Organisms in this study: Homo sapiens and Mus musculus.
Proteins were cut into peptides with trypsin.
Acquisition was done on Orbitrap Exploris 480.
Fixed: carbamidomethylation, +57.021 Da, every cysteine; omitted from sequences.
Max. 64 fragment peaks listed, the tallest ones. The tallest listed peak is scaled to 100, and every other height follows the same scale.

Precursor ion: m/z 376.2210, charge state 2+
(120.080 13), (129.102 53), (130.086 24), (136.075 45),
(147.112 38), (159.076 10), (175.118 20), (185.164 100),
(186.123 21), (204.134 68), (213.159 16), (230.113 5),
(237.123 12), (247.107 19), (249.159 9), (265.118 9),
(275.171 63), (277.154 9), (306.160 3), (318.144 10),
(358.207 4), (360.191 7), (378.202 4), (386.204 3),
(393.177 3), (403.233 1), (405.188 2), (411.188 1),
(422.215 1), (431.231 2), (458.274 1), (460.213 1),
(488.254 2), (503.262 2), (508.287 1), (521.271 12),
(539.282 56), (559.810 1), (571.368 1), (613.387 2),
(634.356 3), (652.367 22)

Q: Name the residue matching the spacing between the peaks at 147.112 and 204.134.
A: The separation is 57.022, consistent with glycine (G) at residue mass 57.021.

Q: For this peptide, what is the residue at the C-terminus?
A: K = lysine.

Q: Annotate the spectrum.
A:
m/z 147.112: y1
m/z 204.134: y2
m/z 275.171: y3
m/z 539.282: y5
m/z 652.367: y6
m/z 213.159: b2
m/z 129.102: y1-18
m/z 130.086: y1-17
m/z 186.123: y2-18
m/z 358.207: y4-18
m/z 521.271: y5-18
m/z 634.356: y6-18
m/z 185.164: a2
m/z 230.113: internal TAG
m/z 237.123: internal YT-28
m/z 247.107: internal YT-18
m/z 249.159: internal LY-28
m/z 265.118: internal YT
m/z 277.154: internal LY
m/z 360.191: internal LYT-18
m/z 378.202: internal LYT
m/z 393.177: internal YTAG
m/z 136.075: imm Y

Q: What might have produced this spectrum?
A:
1) VLYTAGK 95%

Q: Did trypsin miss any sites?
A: None.